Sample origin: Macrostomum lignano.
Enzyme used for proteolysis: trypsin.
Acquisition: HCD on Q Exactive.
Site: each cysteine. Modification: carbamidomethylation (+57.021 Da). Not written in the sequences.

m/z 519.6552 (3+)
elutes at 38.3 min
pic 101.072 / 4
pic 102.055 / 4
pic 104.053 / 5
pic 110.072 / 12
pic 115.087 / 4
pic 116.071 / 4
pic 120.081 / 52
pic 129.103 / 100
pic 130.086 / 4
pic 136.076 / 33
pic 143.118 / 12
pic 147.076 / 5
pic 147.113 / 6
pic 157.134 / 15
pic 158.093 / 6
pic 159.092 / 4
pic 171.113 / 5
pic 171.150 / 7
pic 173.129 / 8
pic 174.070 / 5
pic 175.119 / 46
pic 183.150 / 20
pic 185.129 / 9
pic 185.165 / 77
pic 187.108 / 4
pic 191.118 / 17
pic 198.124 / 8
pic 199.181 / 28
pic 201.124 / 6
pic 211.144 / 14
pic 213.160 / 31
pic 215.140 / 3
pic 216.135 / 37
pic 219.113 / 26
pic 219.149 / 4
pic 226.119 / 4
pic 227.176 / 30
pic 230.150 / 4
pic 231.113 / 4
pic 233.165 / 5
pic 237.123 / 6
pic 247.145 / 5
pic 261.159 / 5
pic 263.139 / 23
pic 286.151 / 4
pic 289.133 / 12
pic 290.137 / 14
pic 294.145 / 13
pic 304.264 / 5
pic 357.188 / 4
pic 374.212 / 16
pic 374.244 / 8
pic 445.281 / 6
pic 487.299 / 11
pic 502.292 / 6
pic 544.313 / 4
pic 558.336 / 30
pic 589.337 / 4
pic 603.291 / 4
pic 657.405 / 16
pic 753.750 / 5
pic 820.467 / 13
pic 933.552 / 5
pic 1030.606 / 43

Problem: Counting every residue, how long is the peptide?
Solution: 14 residues.

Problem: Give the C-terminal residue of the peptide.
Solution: Arginine, symbol R.

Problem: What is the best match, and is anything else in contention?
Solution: IVVSKPLYVALAQR
ID confidence: 99%

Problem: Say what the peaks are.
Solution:
ion	m/z
Q immonium	101.07
Y immonium	136.08
y_1-NH3	158.09
y_1	175.12
a_2	185.17
b_2	213.16
y_2-NH3	286.15
y_3-NH3	357.19
y_3	374.21
y_4	487.30
internal PLYVA	544.31
y_5	558.34
y_6	657.41
y_7	820.47
y_8	933.55
y_9	1030.61